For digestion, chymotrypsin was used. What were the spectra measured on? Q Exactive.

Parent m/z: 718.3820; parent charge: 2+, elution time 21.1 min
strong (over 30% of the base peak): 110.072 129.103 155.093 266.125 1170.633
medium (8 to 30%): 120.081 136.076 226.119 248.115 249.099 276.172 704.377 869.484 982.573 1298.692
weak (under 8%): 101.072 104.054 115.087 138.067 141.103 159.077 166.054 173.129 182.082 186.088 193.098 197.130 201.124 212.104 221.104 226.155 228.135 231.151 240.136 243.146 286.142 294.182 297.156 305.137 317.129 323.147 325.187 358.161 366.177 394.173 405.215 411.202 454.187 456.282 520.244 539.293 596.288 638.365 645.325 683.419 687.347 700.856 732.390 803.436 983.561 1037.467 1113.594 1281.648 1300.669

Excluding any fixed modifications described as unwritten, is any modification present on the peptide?
No modification to report.

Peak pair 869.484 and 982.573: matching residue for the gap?
The spacing comes out at 113.089. That corresponds to leucine or isoleucine (L/I), residue mass 113.084.

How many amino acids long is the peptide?
It contains 13 residues.

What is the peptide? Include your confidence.
HQGMLGERAPNLL - 0.99

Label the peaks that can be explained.
Imm-Q = 101.072, Imm-M = 104.054, Imm-H = 110.072, internal QG = 186.088, internal PN = 212.104, internal NL = 228.135, b2-H2O = 248.115, b2-NH3 = 249.099, b2 = 266.125, b3-H2O = 305.137, internal QGM = 317.129, b3 = 323.147, internal PNL = 325.187, b4 = 454.187, y4 = 456.282, b11++ = 596.288, y6 = 683.419, y8 = 869.484, y9 = 982.573, y11 = 1170.633, y12-NH3 = 1281.648, y12 = 1298.692

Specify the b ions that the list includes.
b2, b3, b4 and b11.

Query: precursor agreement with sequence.
The computed m/z is 718.3774; the error is therefore +6.5 ppm.

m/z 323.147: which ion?
m/z 323.147 corresponds to b3, i.e. the first 3 residues (HQG), charge 1+.

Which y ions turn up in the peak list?
y4, y6, y8, y9, y11 and y12.